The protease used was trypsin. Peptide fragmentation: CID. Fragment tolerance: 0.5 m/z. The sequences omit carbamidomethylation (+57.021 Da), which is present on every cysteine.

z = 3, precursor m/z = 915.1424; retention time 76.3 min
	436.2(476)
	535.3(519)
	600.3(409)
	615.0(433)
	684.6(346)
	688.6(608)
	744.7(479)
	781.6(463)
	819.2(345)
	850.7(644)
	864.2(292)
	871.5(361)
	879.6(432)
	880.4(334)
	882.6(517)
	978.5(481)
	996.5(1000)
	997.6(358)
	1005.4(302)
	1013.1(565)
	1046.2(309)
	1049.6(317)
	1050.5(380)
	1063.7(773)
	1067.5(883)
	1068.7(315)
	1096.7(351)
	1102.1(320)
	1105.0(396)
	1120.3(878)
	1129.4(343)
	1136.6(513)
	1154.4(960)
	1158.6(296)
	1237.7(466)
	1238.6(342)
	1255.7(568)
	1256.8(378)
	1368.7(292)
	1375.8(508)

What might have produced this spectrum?
1. VCNILTTLQNAFITSANTFVVGMTK, 99%

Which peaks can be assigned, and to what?
y9: 996.5
y11 or b21 2+: 1154.4
y10: 1067.5
b12 2+: 688.6
y12: 1255.7
y5: 535.3
y8: 882.6
b12: 1375.8
b13 2+: 744.7
y4: 436.2
y7: 781.6
b5: 600.3
b20 2+: 1105.0
y12 isotope: 1256.8
y9 isotope: 997.6
y21 2+: 1129.4
y10 isotope: 1068.7
y13: 1368.7